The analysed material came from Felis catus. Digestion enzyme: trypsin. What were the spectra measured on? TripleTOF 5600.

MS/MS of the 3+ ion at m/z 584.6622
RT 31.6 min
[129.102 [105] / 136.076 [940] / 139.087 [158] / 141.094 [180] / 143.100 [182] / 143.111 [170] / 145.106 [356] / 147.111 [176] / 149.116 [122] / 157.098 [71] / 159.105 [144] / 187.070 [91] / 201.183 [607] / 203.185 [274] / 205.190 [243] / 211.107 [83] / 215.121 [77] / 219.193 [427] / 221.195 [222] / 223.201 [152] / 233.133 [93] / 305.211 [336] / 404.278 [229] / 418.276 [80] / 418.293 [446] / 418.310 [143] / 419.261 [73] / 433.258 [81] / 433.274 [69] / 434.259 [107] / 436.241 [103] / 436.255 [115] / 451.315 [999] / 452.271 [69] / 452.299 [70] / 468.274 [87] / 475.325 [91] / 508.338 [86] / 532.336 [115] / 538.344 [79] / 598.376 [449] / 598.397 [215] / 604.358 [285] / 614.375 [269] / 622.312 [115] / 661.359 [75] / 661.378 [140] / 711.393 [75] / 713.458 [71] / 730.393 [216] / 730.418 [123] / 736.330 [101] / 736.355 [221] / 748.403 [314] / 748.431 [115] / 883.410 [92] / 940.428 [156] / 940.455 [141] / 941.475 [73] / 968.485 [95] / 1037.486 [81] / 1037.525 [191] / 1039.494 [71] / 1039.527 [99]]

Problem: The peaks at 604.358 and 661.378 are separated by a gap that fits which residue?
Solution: The two peaks differ by 57.020; this matches glycine (G), residue mass 57.021.

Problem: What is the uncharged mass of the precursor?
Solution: 1750.965 Da, found by subtracting 1.00728 from the m/z and multiplying the difference by 3.

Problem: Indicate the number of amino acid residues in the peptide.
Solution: 11 residues in total.

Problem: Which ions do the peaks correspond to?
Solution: 451.315 y1; 598.376 y2; 418.293 b1; 475.325 b2; 604.358 b3; 661.378 b4; 748.403 b5; 968.485 b7; 730.393 b5-H2O; 1037.525 b8-H2O; 136.076 immonium Y; 305.211 cleaved tag

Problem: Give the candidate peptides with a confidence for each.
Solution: [iTRAQ8plex]-LGEGSYGSVFK[iTRAQ8plex]
Match confidence: very strong

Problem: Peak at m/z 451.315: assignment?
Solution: The peak at m/z 451.315 is y1: the last residue (K), charge 1+.

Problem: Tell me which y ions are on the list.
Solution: y1 and y2.